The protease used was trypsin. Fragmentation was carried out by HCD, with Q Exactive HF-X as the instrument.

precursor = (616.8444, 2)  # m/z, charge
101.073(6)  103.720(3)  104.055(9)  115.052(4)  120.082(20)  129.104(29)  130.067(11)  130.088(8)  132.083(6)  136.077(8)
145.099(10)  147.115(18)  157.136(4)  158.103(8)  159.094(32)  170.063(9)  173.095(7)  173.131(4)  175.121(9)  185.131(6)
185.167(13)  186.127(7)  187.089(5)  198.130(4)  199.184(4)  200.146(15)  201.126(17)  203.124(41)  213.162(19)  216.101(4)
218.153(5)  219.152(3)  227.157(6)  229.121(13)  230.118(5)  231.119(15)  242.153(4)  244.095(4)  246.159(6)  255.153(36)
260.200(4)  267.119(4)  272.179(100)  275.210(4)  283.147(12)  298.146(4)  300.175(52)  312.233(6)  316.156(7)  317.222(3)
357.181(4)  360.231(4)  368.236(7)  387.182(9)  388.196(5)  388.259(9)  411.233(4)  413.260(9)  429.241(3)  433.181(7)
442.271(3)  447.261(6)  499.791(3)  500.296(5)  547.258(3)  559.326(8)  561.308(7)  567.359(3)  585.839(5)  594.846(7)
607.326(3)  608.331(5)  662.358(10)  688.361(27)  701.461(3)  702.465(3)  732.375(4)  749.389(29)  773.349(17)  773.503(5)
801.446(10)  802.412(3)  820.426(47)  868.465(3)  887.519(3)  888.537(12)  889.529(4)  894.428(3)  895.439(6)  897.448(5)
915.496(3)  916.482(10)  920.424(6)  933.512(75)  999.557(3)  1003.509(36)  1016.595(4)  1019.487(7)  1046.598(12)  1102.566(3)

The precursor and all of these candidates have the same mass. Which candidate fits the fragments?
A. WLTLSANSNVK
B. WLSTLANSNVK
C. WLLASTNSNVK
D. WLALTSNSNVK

C = WLLASTNSNVK. Matching the b and y ions to the spectrum gives 7 for A, 7 for B, 11 for C and 8 for D.

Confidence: almost certain
Ion assignments:
147.115  y1
360.231  y3
447.261  y4
561.308  y5
662.358  y6
749.389  y7
820.426  y8
933.512  y9
1046.598  y10
300.175  b2
413.260  b3
129.104  y1-H2O
130.088  y1-NH3
802.412  y8-H2O
915.496  y9-H2O
916.482  y9-NH3
272.179  a2
608.331  prec-NH3^2
159.094  Imm-W
Likely interfering peptide: VIVFPEGEDAR [z=2] - y1 175.121, b2 213.162, y2 246.159, b3 312.233, y5 547.258, y7 773.349, y8 920.424, y9 1019.487